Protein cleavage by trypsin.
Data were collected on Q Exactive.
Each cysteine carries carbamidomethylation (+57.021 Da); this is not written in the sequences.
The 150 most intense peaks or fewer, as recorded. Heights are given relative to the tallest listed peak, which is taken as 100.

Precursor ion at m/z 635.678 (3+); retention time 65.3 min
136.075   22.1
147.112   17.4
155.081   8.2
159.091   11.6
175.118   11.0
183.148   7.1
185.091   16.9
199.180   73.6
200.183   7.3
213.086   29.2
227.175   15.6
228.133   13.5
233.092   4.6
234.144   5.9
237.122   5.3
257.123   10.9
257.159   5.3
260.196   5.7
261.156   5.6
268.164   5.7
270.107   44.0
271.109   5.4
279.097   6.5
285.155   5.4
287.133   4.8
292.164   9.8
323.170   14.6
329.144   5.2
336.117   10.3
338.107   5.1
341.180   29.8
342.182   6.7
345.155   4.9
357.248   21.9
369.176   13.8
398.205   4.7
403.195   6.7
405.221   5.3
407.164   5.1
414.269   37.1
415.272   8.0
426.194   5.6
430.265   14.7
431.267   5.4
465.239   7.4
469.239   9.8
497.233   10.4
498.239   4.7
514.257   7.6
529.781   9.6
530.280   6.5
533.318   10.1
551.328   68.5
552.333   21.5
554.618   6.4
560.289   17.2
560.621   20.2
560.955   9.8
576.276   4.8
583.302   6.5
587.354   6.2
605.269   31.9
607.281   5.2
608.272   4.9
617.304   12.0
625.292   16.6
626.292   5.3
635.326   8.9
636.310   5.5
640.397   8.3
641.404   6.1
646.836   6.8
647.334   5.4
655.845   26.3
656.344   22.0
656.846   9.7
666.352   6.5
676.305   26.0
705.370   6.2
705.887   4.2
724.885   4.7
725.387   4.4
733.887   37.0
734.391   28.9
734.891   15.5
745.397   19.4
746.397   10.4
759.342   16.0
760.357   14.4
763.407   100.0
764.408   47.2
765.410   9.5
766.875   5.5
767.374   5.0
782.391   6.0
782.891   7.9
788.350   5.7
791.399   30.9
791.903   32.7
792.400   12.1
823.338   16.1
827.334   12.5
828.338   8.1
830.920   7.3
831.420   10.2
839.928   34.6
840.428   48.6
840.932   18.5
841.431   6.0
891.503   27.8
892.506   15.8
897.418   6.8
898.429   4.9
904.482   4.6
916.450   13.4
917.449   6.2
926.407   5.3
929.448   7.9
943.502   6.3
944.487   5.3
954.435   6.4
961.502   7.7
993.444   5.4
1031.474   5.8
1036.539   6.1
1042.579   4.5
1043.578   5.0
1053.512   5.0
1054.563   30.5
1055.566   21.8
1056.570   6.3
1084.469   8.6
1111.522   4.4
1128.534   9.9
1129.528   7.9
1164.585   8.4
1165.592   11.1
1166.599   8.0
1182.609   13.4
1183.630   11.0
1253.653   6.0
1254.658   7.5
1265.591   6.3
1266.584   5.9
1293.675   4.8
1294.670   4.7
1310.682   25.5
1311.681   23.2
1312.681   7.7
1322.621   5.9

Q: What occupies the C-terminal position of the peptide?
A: It is lysine (K).

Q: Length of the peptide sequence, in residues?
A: Its length is 18 residues.

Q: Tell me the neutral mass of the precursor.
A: 1904.012 Da, i.e. (m/z − 1.00728) × 3.

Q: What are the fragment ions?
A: 136.075 is imm. Y, 147.112 is y1, 155.081 is internal GP, 185.091 is internal PD-CO, 199.180 is a2, 200.183 is a2 isotope, 213.086 is internal PD, 227.175 is b2, 228.133 is internal VGA, 257.123 is internal GAQ, 260.196 is y2, 268.164 is internal GPL, 270.107 is internal PDG, 271.109 is internal PDG isotope, 285.155 is internal GVGA, 292.164 is internal YK, 329.144 is internal DGVG, 341.180 is internal KPD, 342.182 is internal KPD isotope, 357.248 is y3, 369.176 is internal PDGV, 405.221 is internal HGPL, 407.164 is internal PDHG, 414.269 is y4, 415.272 is y4 isotope, 426.194 is internal PDGVG, 497.233 is internal PDGVGA, 498.239 is internal PDGVGA isotope, 551.328 is y5, 552.333 is y5 isotope, 560.289 is y16+++, 560.621 is y16+++ isotope, 560.955 is y16+++ 2nd isotope, 583.302 is y10-NH3++, 617.304 is internal PDHGPL, 646.836 is y12-H2O++, 647.334 is y12-H2O++ isotope, 655.845 is y12++, 656.344 is y12++ isotope, 656.846 is y12++ 2nd isotope, 666.352 is y6, 724.885 is y14-H2O++, 725.387 is y14-H2O++ isotope, 733.887 is y14++, 734.391 is y14++ isotope, 734.891 is y14++ 2nd isotope, 745.397 is y7-H2O, 746.397 is y7-H2O isotope, 763.407 is y7, 764.408 is y7 isotope, 765.410 is y7 2nd isotope, 782.391 is y15-H2O++, 782.891 is y15-NH3++, 791.399 is y15++, 791.903 is y15++ isotope, 792.400 is y15++ 2nd isotope, 830.920 is y16-H2O++, 831.420 is y16-NH3++, 839.928 is y16++, 840.428 is y16++ isotope, 840.932 is y16++ 2nd isotope, 841.431 is y16++ 3rd isotope, 891.503 is y8, 892.506 is y8 isotope, 1054.563 is y9, 1055.566 is y9 isotope, 1056.570 is y9 2nd isotope, 1165.592 is y10-NH3, 1166.599 is y10-NH3 isotope, 1253.653 is y11, 1254.658 is y11 isotope, 1310.682 is y12, 1311.681 is y12 isotope, 1312.681 is y12 2nd isotope

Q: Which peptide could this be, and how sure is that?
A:
* LIPDGVGAQYKPDHGPLK (high, 99%)